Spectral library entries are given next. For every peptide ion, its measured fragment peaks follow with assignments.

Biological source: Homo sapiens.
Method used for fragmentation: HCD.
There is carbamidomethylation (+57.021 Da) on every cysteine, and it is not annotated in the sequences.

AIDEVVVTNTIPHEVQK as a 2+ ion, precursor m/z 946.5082
(110.071,43) immonium H;(157.133,46) a2+;(171.149,30);(185.128,38) b2+;(198.087,30);(201.123,32) int VT
(229.118,37) int ID;(235.119,132) int PH;(245.077,246) int DE;(258.145,52) y2-NH3+;(272.172,33);(275.171,48) y2+
(284.009,44);(300.156,61) b3+;(313.025,107);(344.146,216) int DEV;(358.161,40) int IDE;(364.162,61) int PHE
(415.181,137);(429.197,225) b4+;(443.215,39) int DEVV;(463.228,55) int PHEV;(483.244,38);(487.901,35)
(500.269,120) a5+;(503.287,70) y4+;(510.260,40) b5-H2O+;(514.253,131);(522.253,54);(528.268,253) b5+
(547.282,64);(571.789,106);(609.305,41);(621.830,37);(627.335,209) b6+;(640.343,47) y5+
(660.370,52);(662.371,34);(686.351,53);(719.378,48) y6-H2O+;(737.394,999) y6+;(789.405,46)
(799.430,122);(830.426,39);(836.436,40);(844.107,47);(850.485,51) y7+;(914.458,219)
(927.421,45);(931.321,41);(951.525,66) y8+;(991.518,54);(1024.538,41) b10-H2O+;(1043.500,306)
(1065.561,212) y9+;(1142.578,272);(1166.621,392) y10+;(1213.649,42);(1241.646,112);(1242.615,50)
(1245.666,44);(1265.674,311) y11+;(1340.688,68);(1364.753,265) y12+
Chance of being right: 99%